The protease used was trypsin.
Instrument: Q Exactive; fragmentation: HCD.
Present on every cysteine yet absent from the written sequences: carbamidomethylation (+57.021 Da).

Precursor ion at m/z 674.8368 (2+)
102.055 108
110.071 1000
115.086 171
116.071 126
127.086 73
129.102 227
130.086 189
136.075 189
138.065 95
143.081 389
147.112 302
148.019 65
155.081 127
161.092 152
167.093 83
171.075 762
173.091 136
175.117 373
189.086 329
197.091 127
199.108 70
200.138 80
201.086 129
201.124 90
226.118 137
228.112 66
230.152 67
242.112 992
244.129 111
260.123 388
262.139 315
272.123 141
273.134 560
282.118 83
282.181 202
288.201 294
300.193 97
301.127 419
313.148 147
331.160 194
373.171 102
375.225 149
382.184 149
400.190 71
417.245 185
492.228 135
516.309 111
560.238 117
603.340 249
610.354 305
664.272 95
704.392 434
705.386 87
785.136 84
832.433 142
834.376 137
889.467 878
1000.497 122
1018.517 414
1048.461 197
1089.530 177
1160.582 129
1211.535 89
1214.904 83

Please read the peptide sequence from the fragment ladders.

A precursor at m/z 674.8368 with charge 2+ means a neutral mass of 1347.659 Da.

Start at 19.018 (water plus a proton) and follow the y series from the C-terminus:
y1 175.117: +156.099 = R
y2 288.201: +113.084 = L/I
y3 417.245: +129.044 = E
y4 516.309: +99.064 = V
y5 603.340: +87.031 = S
y6 704.392: +101.052 = T
y7 832.433: +128.041 = Q
y8 889.467: +57.034 = G
y9 1018.517: +129.050 = E
y11 1160.582: +142.065 = a gap consistent with A + A
Taking the last y ion from MH+ leaves 188.08 = a gap that fits S + T (order open)

b series, N-terminal residue first, counted from a proton (1.007):
b2 189.086: +188.079 = a gap that fits G + M, or S + T (order open)
b3 260.123: +71.037 = A
b4 331.160: +71.037 = A

Putting the steps together: <188.079>AAEGQTSVELR. This is not a full sequence. L stands for leucine or isoleucine, which have the same mass.

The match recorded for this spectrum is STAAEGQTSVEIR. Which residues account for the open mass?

- ST: calculated 188.080, observed 188.079
Whole peptide: calculated 1347.663 Da, measured 1347.659.

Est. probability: 99%
Annotation:
imm(E) 102.06
internal-AA-CO 115.09
internal-AA 143.08
internal-TA-H2O 155.08
a2 161.09
b2-H2O 171.08
internal-TA 173.09
y1 175.12
b2 189.09
internal-AE 201.09
internal-TAA-H2O 226.12
b3-H2O 242.11
internal-TAA 244.13
b3 260.12
internal-AAE 272.12
y2 288.20
b4-H2O 313.15
b4 331.16
internal-TAAE 373.17
y3 417.25
y4 516.31
y5 603.34
y6 704.39
y7 832.43
y8 889.47
y9-H2O 1000.50
y9 1018.52
y10 1089.53
y11 1160.58